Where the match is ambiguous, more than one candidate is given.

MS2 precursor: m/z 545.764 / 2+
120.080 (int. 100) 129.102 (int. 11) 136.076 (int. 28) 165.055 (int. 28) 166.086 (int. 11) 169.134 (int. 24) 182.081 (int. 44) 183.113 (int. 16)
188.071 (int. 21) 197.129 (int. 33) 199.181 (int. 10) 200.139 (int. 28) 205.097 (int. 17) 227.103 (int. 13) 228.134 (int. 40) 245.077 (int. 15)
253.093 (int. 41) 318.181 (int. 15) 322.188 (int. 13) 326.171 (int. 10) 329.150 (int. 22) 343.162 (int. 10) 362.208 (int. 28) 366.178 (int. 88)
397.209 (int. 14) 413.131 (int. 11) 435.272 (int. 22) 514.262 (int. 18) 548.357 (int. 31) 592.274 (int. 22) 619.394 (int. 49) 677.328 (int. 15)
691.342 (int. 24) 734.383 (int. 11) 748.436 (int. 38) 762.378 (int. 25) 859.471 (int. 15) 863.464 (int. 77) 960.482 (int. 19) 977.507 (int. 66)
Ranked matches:
#1 DHLPEVAFY - secure, 99%
Modifications: none
Calculated mass: 1089.5131 Da
Backbone bonds with an ion: 6 of 8
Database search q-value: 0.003
Protein match: ATP synthase subunit beta, mitochondrial (atp-2, P46561)
Residues: 509-517
Order taken from the database: D1-H2, P4-E5
Matched peaks:
120.080 (int. 100)(imm(F)) 129.102 (int. 11)(none) 136.076 (int. 28)(imm(Y)) 165.055 (int. 28)(none) 166.086 (int. 11)(none) 169.134 (int. 24)(none) 182.081 (int. 44)(y1) 183.113 (int. 16)(none)
188.071 (int. 21)(none) 197.129 (int. 33)(none) 199.181 (int. 10)(none) 200.139 (int. 28)(none) 205.097 (int. 17)(none) 227.103 (int. 13)(none) 228.134 (int. 40)(none) 245.077 (int. 15)(none)
253.093 (int. 41)(b2) 318.181 (int. 15)(internal VAF) 322.188 (int. 13)(none) 326.171 (int. 10)(internal PEV) 329.150 (int. 22)(y2) 343.162 (int. 10)(none) 362.208 (int. 28)(none) 366.178 (int. 88)(b3)
397.209 (int. 14)(internal PEVA) 413.131 (int. 11)(none) 435.272 (int. 22)(none) 514.262 (int. 18)(none) 548.357 (int. 31)(none) 592.274 (int. 22)(b5) 619.394 (int. 49)(none) 677.328 (int. 15)(none)
691.342 (int. 24)(b6) 734.383 (int. 11)(a7) 748.436 (int. 38)(none) 762.378 (int. 25)(b7) 859.471 (int. 15)(none) 863.464 (int. 77)(none) 960.482 (int. 19)(none) 977.507 (int. 66)(none)

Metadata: The biological source of the sample is Caenorhabditis elegans. Experimental condition: strain: syp-4::ha(ie29); gfp::cosa-1(meIs8); genotype: HA-tagged SYP-4, GFP-tagged COSA-1; material: meiotic nuclei from germline; time: young adult (48 hours after L1); medium: peptone-enriched nematode growth medium with E. coli OP50; treatment: bait: anti-HA antibody (SYP-4::HA); extract: anti-HA immunoprecipitation, in-gel digestion. Enzymatic digestion was performed using chymotrypsin.